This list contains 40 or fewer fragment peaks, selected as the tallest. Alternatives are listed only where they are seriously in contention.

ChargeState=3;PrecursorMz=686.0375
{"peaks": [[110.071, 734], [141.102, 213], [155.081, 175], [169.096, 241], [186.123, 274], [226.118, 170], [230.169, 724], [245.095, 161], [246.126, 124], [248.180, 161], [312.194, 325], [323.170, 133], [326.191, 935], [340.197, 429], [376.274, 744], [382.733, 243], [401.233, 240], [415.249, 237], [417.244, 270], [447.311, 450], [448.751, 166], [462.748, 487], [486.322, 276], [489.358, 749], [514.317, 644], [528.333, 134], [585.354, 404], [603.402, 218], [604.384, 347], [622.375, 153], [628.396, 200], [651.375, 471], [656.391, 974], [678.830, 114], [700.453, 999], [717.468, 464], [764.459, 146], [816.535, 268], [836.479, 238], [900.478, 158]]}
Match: [+229.1629]-GNIHIC[+57.0215]LM[+15.9949]GDPGVAK[+229.1629]
Certainty: 0.99
Molecular formula: C83[13C]8H152N22[15N]2O25S2
Calculated mass: 2055.1011 Da
Precursor neutral mass: 2055.091 Da
Residues whose order the peaks leave open: G1-N2, L7-D10, G12-V13
Peak annotations:
700.45 y5
326.19 b4^2
376.27 y1
110.07 H immonium
230.17 tag ion
514.32 b3
462.75 b6^2
651.38 b4
447.31 y2
486.32 a3
382.73 b5^2
401.23 b2
603.40 y4
155.08 internal PG
764.46 b5
678.83 b10^2

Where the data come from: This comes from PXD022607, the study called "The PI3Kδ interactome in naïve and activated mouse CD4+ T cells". Sample: Mus musculus. The sample: material: CD4+ T cell blasts; extract: streptavidin affinity purification; mixed: p110δ-AviTag vs control pull-down, unstimulated vs TCR-stimulated. The protease here was trypsin. Acquired on Q Exactive Plus with HCD.